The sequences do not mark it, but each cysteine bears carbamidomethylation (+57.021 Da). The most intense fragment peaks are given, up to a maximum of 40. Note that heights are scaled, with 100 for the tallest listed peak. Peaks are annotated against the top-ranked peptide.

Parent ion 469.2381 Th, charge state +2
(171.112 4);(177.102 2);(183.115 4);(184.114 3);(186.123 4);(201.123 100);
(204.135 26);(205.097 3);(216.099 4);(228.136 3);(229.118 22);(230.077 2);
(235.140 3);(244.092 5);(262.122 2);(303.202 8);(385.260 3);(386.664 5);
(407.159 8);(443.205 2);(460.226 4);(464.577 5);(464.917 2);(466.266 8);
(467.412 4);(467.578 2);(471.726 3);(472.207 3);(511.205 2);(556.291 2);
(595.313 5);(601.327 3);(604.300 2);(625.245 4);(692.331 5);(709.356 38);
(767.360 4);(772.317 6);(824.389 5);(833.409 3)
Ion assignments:
a2+: 201.123
y6+: 709.356
y2+: 204.135
b2+: 229.118
y4+: 466.266
NEY internal: 407.159
y3+: 303.202
y5+: 595.313
NE internal: 244.092
y6-NH3+: 692.331
precursor-H2O++: 460.226
NE-CO internal: 216.099
y2-H2O+: 186.123
b4+: 472.207
LN internal: 228.136
Top hit: DLNEYVGK
Match confidence: near certain, 99%
Mods: none
Calculated mass: 936.4553 Da
Precursor mass error: +6.8 ppm
Intensity explained: 75%
Cleavages seen: 5 of 7
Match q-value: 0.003
Species: Akkermansia muciniphila
Observed mass: 936.462 Da

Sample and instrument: Material from Akkermansia muciniphila ATCC BAA-835 was analysed. Recorded for this sample: strain: ATCC BAA-835; material: whole cells. The proteins were cleaved with trypsin.